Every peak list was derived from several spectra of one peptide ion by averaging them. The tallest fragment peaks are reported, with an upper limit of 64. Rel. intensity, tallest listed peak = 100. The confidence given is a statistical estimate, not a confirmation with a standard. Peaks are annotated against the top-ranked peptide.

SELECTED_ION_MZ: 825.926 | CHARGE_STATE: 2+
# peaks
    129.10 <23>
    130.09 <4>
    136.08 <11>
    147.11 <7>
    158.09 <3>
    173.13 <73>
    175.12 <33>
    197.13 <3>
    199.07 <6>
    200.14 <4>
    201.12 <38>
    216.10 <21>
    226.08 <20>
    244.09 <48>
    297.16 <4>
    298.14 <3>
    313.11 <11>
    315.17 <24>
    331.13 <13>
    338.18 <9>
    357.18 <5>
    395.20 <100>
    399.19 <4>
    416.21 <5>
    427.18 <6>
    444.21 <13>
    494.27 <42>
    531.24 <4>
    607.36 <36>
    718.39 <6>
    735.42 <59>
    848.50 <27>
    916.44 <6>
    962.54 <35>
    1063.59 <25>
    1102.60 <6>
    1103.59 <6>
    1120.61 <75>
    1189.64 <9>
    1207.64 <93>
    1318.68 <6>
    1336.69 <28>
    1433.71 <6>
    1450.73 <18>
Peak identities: 175.12 y1, 338.18 y2, 395.20 y3, 494.27 y4, 607.36 y5, 735.42 y6, 848.50 y7, 962.54 y8, 1063.59 y9, 1120.61 y10, 1207.64 y11, 1336.69 y12, 1450.73 y13, 201.12 b2, 315.17 b3, 444.21 b4, 531.24 b5, 916.44 b9, 158.09 y1-NH3, 718.39 y6-NH3, 1102.60 y10-H2O, 1103.59 y10-NH3, 1189.64 y11-H2O, 1318.68 y12-H2O, 1433.71 y13-NH3, 297.16 b3-H2O, 298.14 b3-NH3, 427.18 b4-NH3, 173.13 a2, 416.21 a4, 216.10 int(TN), 226.08 int(NE-H2O), 244.09 int(NE), 313.11 int(NES-H2O), 331.13 int(NES), 357.18 int(LNE), 136.08 imm Y
ID: SLNESGTNIQLVGYR, almost certain, 99%
Modifications: none | Formula: C70H115N21O25 | Monoisotopic mass: 1649.8373 Da | Explained intensity: 95% | Protein's organism: Escherichia coli | Residues whose order the peaks leave open: S1-L2

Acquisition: The sample analysed here came from Escherichia coli. Ion dissociation was performed by HCD.